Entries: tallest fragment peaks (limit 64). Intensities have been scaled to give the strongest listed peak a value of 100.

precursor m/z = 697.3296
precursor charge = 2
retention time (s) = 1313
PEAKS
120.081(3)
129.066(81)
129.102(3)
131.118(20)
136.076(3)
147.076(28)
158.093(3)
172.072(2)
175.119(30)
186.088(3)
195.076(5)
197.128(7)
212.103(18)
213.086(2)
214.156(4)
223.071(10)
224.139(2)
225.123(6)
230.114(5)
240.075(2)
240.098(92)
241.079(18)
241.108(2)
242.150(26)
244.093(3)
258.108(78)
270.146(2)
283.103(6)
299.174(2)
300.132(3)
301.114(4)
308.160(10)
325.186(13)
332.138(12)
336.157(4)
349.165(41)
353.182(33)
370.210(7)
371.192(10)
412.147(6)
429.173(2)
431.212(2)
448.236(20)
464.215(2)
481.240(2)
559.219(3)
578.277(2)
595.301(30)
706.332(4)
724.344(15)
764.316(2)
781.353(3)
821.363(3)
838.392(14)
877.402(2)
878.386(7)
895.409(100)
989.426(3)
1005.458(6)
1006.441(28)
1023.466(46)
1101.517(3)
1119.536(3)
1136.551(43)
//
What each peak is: 120.081 imm. F; 158.093 y1-NH3; 172.072 internal-GN; 175.119 y1; 186.088 internal-QG; 214.156 internal-QL-CO; 230.114 a2; 240.098 b2-H2O; 241.079 b2-NH3; 242.150 internal-QL; 244.093 internal-NE; 258.108 b2; 283.103 internal-GNE-H2O; 299.174 internal-LQG; 300.132 internal-QGN; 301.114 internal-GNE; 332.138 y2-NH3; 349.165 y2; 353.182 b3-H2O; 370.210 internal-QLQ; 371.192 b3; 429.173 internal-QGNE; 448.236 y3; 481.240 b4-H2O; 578.277 y4-NH3; 595.301 y4; 706.332 y5-H2O; 724.344 y5; 781.353 b7-H2O; 821.363 y6-NH3; 838.392 y6; 877.402 y7-H2O; 878.386 y7-NH3; 895.409 y7; 1005.458 y8-H2O; 1006.441 y8-NH3; 1023.466 y8; 1136.551 y9
Peptide: EQLQGNEFVC[Propionamide]R [90%]
Modified residues: propionamide on C10
Formula: C58H92N18O20S
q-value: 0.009
From protein: Ig-like domain-containing protein (A0A8V0XEJ5)
Measured neutral mass: 1392.645 Da
Order taken from the database: E1-Q2

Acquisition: Enzymatic digestion was performed using trypsin. The instrument was Q Exactive HF, and the fragmentation method was HCD.